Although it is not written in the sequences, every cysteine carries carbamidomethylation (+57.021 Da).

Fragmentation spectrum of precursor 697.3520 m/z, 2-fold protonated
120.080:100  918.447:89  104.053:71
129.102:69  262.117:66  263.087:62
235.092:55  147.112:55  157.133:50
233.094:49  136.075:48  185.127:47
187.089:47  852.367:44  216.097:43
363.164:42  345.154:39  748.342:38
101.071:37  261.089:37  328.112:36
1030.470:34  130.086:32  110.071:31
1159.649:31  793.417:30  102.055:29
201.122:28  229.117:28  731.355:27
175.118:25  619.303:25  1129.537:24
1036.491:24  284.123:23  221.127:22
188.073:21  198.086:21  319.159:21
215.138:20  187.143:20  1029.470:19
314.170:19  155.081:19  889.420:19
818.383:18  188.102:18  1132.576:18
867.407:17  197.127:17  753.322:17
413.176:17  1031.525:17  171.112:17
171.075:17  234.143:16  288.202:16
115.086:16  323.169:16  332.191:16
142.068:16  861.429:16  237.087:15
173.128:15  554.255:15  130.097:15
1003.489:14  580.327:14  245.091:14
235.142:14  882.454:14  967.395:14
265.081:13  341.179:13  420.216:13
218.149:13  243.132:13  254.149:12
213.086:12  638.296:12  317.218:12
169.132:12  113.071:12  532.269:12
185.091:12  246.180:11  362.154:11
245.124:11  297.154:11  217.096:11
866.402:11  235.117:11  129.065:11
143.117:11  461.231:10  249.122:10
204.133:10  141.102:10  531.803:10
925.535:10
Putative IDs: {"FNTLGIESAENAK": "99%"}
PTMs: none; Molecular formula: C60H96N16O22; Monoisotopic mass: 1392.6885 Da; Precursor mass error: +0.7 ppm; Intensity explained: 29%; Protein match: Conserved oligomeric Golgi complex subunit 4 (COG4, A0A671UC72); Taxon: Sparus aurata
Interpreted peaks: y1 147.112, y2 218.149, y3 332.191, y4 461.231, y5 532.269, y6 619.303, y7 748.342, y8 861.429, y9 918.447, y10 1031.525, y11 1132.576, b2 262.117, b3 363.164, y1-H2O 129.102, y1-NH3 130.086, y2-NH3 201.122, b2-NH3 245.091, b3-H2O 345.154, imm E 102.055, imm F 120.080
Probable co-eluting peptide: MMVYLDSSTESK [z=2] - y2 234.143, b2 263.087, b3 362.154, b5 638.296, b6 753.322, y8 866.402, y9 1029.470

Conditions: Sample origin: Sparus aurata. The sample: material: skin mucus; treatment: hypoxia. Protease for the digest: trypsin. Spectra were acquired on Q Exactive.